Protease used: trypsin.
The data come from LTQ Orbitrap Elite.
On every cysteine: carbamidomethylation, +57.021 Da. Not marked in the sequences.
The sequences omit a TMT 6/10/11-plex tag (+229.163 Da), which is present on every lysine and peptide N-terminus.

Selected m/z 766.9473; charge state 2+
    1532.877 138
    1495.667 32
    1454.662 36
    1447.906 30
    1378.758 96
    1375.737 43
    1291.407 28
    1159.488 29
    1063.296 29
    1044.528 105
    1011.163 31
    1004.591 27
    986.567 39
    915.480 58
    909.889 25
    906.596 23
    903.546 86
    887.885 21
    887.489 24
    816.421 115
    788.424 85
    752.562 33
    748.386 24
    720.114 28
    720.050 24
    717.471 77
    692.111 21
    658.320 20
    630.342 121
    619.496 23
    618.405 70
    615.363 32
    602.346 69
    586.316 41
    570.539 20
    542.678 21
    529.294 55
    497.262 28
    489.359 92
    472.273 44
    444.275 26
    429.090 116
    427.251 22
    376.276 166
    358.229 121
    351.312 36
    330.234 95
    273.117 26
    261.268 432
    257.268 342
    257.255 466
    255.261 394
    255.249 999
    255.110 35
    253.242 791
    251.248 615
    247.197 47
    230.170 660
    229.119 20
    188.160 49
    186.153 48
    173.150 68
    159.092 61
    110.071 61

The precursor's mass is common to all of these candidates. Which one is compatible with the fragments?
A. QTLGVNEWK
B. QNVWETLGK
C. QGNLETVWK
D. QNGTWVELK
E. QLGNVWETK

Option D, QNGTWVELK.

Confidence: 99%
Peaks accounted for:
  376.276 y1 +K
  489.359 y2 +L
  618.405 y3 +E
  717.471 y4 +V
  903.546 y5 +W
  1004.591 y6 +T
  358.229 b1 +Q
  472.273 b2 +N
  529.294 b3 +G
  630.342 b4 +T
  816.421 b5 +W
  915.480 b6 +V
  1044.528 b7 +E
  330.234 a1
  444.275 a2
  602.346 a4
  788.424 a5
  887.489 a6
  1532.877 p
  159.092 W immonium
  230.170 cleaved tag